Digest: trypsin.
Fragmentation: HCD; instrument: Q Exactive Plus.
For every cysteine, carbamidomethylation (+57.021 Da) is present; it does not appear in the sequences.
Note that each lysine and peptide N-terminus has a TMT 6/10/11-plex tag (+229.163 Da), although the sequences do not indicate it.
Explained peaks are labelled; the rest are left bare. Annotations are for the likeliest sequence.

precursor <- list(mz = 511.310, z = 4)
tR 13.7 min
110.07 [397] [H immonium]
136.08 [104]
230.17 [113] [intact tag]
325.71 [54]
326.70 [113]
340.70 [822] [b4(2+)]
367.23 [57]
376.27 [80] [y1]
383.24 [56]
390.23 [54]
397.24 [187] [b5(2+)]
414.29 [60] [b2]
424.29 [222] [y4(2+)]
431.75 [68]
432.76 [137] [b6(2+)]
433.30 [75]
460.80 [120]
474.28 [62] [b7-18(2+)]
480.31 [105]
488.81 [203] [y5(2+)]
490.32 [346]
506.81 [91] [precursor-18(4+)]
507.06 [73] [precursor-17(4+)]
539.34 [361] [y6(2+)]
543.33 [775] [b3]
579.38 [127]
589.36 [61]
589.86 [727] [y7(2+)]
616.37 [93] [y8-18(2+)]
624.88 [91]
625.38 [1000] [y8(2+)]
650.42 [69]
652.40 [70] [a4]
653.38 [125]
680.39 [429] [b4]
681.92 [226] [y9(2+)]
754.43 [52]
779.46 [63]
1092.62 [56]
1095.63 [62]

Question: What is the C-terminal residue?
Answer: Lysine, written K.

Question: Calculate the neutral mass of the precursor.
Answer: First m/z − 1.00728, then × 4: 2041.211 Da.

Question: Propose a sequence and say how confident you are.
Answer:
1) LAEHLATTEGGKK: near certain, 98%

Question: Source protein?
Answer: DUF1749-domain-containing protein (CTHT_0024570, G0S5F0, Chaetomium thermophilum), residues 76 to 88.

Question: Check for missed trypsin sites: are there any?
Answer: 1 in total, after K12.

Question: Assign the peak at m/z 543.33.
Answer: m/z 543.33 is assigned as b3, that is, the first 3 residues (LAE), charge 1+.

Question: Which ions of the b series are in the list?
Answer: b2, b3, b4, b5 and b6.